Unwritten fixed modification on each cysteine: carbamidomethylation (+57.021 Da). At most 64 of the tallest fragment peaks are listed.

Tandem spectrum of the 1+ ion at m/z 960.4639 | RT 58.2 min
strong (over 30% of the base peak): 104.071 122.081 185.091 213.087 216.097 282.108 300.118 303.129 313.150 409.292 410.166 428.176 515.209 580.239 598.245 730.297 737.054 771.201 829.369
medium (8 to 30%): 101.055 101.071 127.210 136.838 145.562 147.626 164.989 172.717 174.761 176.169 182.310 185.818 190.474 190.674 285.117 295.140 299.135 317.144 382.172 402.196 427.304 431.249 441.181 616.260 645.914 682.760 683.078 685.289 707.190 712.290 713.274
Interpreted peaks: 213.087: b2, 300.118: b3, 428.176: b4, 515.209: b5, 616.260: b6, 730.297: b7, 829.369: b8, 410.166: b4-H2O, 598.245: b6-H2O, 712.290: b7-H2O, 713.274: b7-NH3, 185.091: a2, 285.117: internal SQS-H2O, 295.140: internal PSQ-H2O, 299.135: internal QST-H2O, 303.129: internal SQS, 313.150: internal PSQ, 317.144: internal QST, 402.196: internal STNV, 101.071: Q immonium
Best hit: DPSQSTNVL
Chance of being right: 99%
PTMs: none
Elemental formula: C39H65N11O17
Theoretical neutral mass: 959.4560 Da
Error: +0.7 ppm
Share of listed intensity explained: 47%
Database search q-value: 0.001
Organism: Staphylococcus aureus
Precursor neutral mass: 959.457 Da
Order not shown by the fragments: D1-P2

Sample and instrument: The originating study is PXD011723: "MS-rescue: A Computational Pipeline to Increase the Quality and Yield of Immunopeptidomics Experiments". Species sampled: Homo sapiens. Immunopeptidomics of the Jurkat T-cell leukemia line, in which HLA class I peptides were isolated after cell lysis with different detergents at concentrations above or below their critical micelle concentration. The data serve to test a computational pipeline that refines peptide-spectrum assignment using the HLA allele binding specificities of the cell line. A protease was not used on the sample before the peptides were measured. For these measurements the instrument was Orbitrap Fusion Lumos.